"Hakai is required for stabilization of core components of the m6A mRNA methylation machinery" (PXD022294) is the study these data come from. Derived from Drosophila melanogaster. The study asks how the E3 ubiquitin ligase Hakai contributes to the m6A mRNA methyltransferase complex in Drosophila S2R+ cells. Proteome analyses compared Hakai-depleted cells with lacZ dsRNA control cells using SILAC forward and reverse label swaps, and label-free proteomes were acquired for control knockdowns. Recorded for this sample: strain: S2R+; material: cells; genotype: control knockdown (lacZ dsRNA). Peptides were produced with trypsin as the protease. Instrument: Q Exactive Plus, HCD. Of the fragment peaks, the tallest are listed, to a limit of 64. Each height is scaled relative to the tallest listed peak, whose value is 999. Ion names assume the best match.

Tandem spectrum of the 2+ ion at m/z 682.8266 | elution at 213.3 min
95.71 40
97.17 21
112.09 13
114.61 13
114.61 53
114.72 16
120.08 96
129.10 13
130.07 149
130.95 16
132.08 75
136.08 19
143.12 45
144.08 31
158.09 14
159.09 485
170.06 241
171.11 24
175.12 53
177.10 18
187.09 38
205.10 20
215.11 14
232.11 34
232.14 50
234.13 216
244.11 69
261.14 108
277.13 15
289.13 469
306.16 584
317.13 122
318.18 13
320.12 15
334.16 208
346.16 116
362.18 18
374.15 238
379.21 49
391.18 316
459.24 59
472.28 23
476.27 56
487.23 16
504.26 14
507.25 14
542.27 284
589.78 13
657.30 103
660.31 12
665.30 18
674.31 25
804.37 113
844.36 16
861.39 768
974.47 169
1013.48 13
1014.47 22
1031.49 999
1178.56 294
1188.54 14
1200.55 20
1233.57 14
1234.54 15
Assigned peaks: 175.12 is y1 +R; 232.14 is y2 +G; 379.21 is y3 +F; 542.27 is y4 +Y; 657.30 is y5 +D; 804.37 is y6 +F; 861.39 is y7 +G; 974.47 is y8 +I; 1031.49 is y9 +G; 1178.56 is y10 +F; 589.78 is y10++; 334.16 is b2 +WF; 391.18 is b3 +G; 504.26 is b4 +I; 158.09 is y1-NH3; 215.11 is y2-NH3; 362.18 is y3-NH3; 844.36 is y7-NH3; 1013.48 is y9-H2O; 1014.47 is y9-NH3; 507.25 is y9-H2O++; 306.16 is a2; 476.27 is a4; 674.31 is precursor-NH3++; 143.12 is internal GI-CO; 171.11 is internal GI; 177.10 is internal FG-CO; 205.10 is internal FG; 318.18 is internal FGI; 320.12 is internal GFD; 112.09 is immonium R-NH3; 120.08 is immonium F; 136.08 is immonium Y; 159.09 is immonium W
ID: WFGIGFDYFGR
Reliability: 0.99
Other possibilities: -
Theoretical neutral mass: 1363.6350 Da
Precursor mass error: +2.7 ppm
Protein's organism: Drosophila melanogaster